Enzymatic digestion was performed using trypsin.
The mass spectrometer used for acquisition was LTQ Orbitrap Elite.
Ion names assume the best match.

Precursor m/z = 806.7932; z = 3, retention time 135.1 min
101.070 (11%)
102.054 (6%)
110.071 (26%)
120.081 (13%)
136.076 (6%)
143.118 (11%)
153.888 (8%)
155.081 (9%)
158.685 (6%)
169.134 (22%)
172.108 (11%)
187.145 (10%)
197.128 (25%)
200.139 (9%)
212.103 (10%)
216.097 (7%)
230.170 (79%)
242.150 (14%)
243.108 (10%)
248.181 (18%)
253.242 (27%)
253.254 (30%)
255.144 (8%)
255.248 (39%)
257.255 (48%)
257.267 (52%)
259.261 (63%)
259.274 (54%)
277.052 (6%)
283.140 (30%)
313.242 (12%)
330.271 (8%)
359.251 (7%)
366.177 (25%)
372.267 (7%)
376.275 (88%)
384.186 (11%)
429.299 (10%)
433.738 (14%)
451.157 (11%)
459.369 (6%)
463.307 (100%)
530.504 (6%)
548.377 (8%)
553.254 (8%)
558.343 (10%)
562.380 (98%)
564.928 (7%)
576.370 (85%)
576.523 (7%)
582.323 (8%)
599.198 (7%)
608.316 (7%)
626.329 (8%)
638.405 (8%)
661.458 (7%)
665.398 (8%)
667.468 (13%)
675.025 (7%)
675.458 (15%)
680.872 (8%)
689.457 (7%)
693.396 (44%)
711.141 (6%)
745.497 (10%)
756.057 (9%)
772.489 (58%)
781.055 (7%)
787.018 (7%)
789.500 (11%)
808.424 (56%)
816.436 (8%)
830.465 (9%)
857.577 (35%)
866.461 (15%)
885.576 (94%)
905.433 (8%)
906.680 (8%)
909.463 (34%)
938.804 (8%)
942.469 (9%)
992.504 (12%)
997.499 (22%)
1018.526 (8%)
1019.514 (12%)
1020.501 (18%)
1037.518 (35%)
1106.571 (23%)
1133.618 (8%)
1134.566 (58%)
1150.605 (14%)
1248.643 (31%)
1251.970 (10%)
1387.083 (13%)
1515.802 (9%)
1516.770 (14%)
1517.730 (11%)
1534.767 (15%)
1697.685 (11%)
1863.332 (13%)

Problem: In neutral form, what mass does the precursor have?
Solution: 2417.358 Da, where the mass equals 3 times (m/z − 1.00728).

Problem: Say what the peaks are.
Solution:
376.275	y1
693.396	y3
808.424	y4
909.463	y5
1037.518	y6
1150.605	y7
626.329	y8 2+
576.370	b3
772.489	b5
885.576	b6
359.251	y1-NH3
1019.514	y6-H2O
1020.501	y6-NH3
1515.802	y11-H2O
1516.770	y11-NH3
548.377	a3
857.577	a6
283.140	int PGQ
384.186	int PGQT
667.468	int K(+229.16)PVL
101.070	imm(Q)
120.081	imm(F)
230.170	whole tag

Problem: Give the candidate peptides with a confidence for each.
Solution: FAK(+229.16)PVLPGQTLQTDMWK(+229.16) - near certain, 99%

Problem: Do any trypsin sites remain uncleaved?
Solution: Zero.

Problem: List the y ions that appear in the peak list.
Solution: y1, y3, y4, y5, y6, y7 and y8.

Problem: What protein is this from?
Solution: Peroxisomal multifunctional enzyme type 2 (MGAL_10B024221, A0A8B6HP91), residues 554 to 570.

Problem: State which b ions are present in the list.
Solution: b3, b5 and b6.